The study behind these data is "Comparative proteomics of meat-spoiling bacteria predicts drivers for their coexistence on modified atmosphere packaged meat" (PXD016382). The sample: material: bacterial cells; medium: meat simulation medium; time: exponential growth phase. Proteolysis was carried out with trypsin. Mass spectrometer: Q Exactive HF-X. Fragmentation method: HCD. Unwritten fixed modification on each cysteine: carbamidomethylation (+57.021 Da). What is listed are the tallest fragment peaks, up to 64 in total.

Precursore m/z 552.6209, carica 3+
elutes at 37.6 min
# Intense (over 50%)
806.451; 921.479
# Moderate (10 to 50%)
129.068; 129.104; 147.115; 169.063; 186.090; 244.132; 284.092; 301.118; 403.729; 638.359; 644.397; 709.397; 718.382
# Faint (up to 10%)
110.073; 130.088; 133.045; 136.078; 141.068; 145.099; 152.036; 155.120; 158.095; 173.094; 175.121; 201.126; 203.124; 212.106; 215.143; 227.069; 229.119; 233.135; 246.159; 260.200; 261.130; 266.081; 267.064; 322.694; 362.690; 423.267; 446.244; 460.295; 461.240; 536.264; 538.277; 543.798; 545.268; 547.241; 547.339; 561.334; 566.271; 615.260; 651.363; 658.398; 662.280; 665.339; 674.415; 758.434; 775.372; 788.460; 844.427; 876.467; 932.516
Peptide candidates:
1. KM(+15.99)VYISCNPSTLAR	fairly confident
Mods: oxidation on M2
Calculated mass: 1654.8171 Da
Mass error: +14.3 ppm
Share of listed intensity explained: 9%
Backbone bonds with an ion: 6 of 13
Species: Carnobacterium maltaromaticum
Peak annotations: 175.121 -> y1, 246.159 -> y2, 460.295 -> y4, 322.694 -> y6++, 538.277 -> b4, 651.363 -> b5, 158.095 -> y1-NH3, 261.130 -> b4-NH3++, 133.045 -> imm(C(cam)), 136.078 -> imm(Y)